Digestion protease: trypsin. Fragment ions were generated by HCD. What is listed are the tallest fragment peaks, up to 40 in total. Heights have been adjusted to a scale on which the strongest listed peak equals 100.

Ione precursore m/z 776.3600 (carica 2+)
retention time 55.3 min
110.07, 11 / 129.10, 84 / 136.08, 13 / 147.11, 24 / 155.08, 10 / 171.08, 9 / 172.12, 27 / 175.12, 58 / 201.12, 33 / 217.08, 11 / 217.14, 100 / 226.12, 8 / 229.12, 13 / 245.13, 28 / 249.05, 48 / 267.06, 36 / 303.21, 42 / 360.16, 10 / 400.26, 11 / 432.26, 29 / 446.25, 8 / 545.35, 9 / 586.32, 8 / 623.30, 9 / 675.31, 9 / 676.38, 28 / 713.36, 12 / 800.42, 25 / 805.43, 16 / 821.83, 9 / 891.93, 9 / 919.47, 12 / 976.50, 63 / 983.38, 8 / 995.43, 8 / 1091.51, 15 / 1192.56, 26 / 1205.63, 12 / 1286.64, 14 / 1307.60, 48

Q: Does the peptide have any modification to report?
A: Nope.

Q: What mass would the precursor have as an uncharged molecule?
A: 1550.705 Da, from (m/z − 1.00728) × 2.

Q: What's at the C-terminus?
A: The residue is arginine (R).

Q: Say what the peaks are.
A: 175.12 = y1 +R | 303.21 = y2 +K | 432.26 = y3 +E | 545.35 = y4 +I | 676.38 = y5 +M | 805.43 = y6 +E | 919.47 = y7 +N | 976.50 = y8 +G | 1091.51 = y9 +D | 1192.56 = y10 +T | 1307.60 = y11 +D | 245.13 = b2 +ML | 360.16 = b3 +D | 217.14 = a2 | 201.12 = internal LD-CO | 217.08 = internal DT | 229.12 = internal LD

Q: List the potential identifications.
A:
#1 MLDTDGNEMIEKR, firm, 99%

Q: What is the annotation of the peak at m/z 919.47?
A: The ion y7 gives the peak at m/z 919.47; it corresponds to the last 7 residues (NEMIEKR), charge 1+.

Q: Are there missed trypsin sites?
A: After K12; 1 in total.

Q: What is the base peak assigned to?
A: The signal at m/z 217.14 corresponds to a2, namely the first 2 residues (ML), charge 1+, minus CO.

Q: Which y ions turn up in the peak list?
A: y1, y2, y3, y4, y5, y6, y7, y8, y9, y10 and y11.